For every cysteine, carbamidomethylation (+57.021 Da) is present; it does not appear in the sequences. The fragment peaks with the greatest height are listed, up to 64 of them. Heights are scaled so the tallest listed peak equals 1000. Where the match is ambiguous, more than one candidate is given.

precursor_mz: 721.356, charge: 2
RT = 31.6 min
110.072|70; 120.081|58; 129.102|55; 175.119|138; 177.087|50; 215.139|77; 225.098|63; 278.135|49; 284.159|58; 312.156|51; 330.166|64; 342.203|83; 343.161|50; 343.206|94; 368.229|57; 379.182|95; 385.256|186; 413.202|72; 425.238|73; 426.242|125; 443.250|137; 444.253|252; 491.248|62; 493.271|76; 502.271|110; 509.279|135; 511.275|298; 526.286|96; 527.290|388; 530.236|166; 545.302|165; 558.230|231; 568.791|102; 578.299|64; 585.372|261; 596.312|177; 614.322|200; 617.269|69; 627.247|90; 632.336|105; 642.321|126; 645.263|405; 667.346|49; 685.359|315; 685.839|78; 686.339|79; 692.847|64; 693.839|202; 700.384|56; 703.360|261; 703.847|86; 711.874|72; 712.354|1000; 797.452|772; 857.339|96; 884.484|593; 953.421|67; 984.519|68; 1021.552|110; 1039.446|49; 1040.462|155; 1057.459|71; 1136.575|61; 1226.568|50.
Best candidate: ASFDHSPDSLPLR
Estimated confidence: 99%
Modifications: none
Explained intensity: 56%
Backbone bonds with an ion: 9 of 12
Residues whose order the peaks leave open: P7-D8, S9-L10, P11-L12
What each peak is:
mz,ion
175.119,y1 +R
385.256,y3 +PL
585.372,y5 +SL
797.452,y7 +PD
884.484,y8 +S
1021.552,y9 +H
511.275,y9^2+
1136.575,y10 +D
568.791,y10^2+
642.321,y11^2+ +F
685.839,y12^2+ +S
558.230,b5
645.263,b6 +S
857.339,b8 +PD
1057.459,b10 +SL
368.229,y3-NH3
502.271,y9-H2O^2+
627.247,b6-H2O
1039.446,b10-H2O
530.236,a5
617.269,a6
712.354,precursor-H2O^2+
225.098,int(HS)
413.202,int(PDSL)
110.072,Imm-H
120.081,Imm-F
686.339,y12^2+ isotope

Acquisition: Tandem mass spectra were obtained by HCD. The peptides are synthetic standards.